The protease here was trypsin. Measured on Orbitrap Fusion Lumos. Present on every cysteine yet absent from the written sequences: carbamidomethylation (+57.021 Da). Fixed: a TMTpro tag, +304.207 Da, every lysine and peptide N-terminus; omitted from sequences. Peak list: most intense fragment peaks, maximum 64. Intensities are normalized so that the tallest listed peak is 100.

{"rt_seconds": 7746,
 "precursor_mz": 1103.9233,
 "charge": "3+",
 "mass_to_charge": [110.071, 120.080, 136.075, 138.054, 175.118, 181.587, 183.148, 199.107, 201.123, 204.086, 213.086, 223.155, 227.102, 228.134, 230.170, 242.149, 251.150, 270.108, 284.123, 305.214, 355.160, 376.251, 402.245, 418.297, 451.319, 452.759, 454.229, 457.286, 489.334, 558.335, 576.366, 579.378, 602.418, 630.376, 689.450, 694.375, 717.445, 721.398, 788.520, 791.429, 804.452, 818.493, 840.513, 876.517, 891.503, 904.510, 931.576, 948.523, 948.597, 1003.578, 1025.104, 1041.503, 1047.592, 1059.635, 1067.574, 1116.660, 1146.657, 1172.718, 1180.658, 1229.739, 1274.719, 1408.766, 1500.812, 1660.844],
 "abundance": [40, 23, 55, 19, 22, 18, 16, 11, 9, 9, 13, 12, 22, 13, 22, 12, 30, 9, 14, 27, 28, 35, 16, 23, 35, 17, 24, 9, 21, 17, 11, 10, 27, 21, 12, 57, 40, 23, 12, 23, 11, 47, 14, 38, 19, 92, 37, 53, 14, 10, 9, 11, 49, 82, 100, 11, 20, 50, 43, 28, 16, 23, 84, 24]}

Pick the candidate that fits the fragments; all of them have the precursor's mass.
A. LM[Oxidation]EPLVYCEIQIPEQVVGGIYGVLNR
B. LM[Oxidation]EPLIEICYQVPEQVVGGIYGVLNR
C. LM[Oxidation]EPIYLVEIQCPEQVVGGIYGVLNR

Option: C; peptide: LM[Oxidation]EPIYLVEIQCPEQVVGGIYGVLNR. b and y ions that find a matching peak: 15 for A, 14 for B and 18 for C.

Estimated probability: 99%
Ions assigned:
ion	m/z
y1+	175.118
y3+	402.245
y5+	558.335
y6+	721.398
y8+	891.503
y9+	948.523
y10+	1047.592
y11+	1146.657
y12+	1274.719
y14+	1500.812
y15+	1660.844
b1+	418.297
b3+	694.375
b4+	791.429
b5+	904.510
b6+	1067.574
b7+	1180.658
b9+	1408.766
b3-CH4SO+	630.376
b5-CH4SO+	840.513
b6-CH4SO+	1003.578
b7-CH4SO+	1116.660
a5+	876.517
internal EP-CO	199.107
internal EP	227.102
internal QV	228.134
internal IQ	242.149
internal PEQ	355.160
internal PEQV	454.229
Y immonium	136.075
tag ion	305.214